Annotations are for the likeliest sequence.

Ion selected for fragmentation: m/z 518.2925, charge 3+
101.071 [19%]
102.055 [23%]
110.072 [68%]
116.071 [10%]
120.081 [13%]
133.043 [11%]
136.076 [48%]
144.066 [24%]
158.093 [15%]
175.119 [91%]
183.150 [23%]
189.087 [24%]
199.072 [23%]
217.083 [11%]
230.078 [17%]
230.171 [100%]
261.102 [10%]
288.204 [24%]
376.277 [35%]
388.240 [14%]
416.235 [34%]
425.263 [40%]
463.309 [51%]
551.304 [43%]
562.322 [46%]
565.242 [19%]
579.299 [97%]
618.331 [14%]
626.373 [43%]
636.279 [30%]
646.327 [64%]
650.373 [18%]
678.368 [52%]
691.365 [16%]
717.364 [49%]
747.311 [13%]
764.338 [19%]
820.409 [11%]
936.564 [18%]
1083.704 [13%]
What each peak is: imm. E 102.055, imm. Y 136.076, intact tag 230.171, y1 376.277, b2 388.240, y2 463.309, a4 618.331, y3 626.373, b4 646.327, b5 717.364
Peptide call: [TMT6plex]-SAEEAPLYSK[TMT6plex]
ID confidence: 0.99
Formula: C64[13C]8H115N13[15N]2O22; Error: +0.4 ppm; Species: Homo sapiens; Residues whose order the peaks leave open: S1-A2, P6-L7

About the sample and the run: The sample is from Homo sapiens. Conditions of this sample: strain: iPSC line with NKX2-1 GFP and SFTPC tdTomato reporters; material: iPSC-derived alveolar epithelial type 2 cells; genotype: doxycycline-inducible KRAS G12D in AAVS1; extract: whole proteome; tmt mix: doxycycline vs vehicle. Cleaved with trypsin. The data come from Q Exactive HF-X. Multiply charged fragments may be listed at their singly charged m/z, since the data were charge-deconvoluted.